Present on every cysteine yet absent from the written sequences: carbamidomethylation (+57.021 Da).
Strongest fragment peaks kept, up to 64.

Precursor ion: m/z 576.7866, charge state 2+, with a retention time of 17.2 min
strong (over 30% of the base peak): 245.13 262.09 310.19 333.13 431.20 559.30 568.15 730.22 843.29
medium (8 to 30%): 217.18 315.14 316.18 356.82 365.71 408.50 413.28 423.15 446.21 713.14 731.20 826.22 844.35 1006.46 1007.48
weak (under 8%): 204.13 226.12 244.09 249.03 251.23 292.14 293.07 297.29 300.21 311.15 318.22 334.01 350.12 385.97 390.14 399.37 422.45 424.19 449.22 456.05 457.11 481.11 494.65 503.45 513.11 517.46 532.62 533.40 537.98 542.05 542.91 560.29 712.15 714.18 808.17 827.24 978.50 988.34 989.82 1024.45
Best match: QSERNDIYK
ID confidence: 99%
Calculated mass: 1151.5571 Da
Matched intensity: 33%
Taxon: Bacillus subtilis
Observed mass: 1151.559 Da
Labelled peaks: b6 = 730.22, b7 = 843.29, y2 = 310.19, b8 or y8-H2O = 1006.46, b6-NH3 = 713.14, y3 = 423.15, b7 isotope = 844.35, b6²⁺ = 365.71, b6 isotope = 731.20, b7-NH3 = 826.22, b7-H2O²⁺ = 413.28, y2-H2O = 292.14, y8 = 1024.45, b7-NH3 isotope = 827.24, b6-H2O = 712.15, b6-NH3 isotope = 714.18, b8-H2O = 988.34, y3 isotope = 424.19

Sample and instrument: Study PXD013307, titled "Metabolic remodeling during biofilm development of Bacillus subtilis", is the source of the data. The sample is from Bacillus subtilis subsp. subtilis NCIB 3610 = ATCC 6051 = DSM 10. Recorded for this sample: strain: NCIB 3610; material: pellicle biofilm cells; time: 28 h. The enzyme used for digestion was trypsin. Fragmentation = HCD. MS2 resolution: low (0.5 m/z tolerance).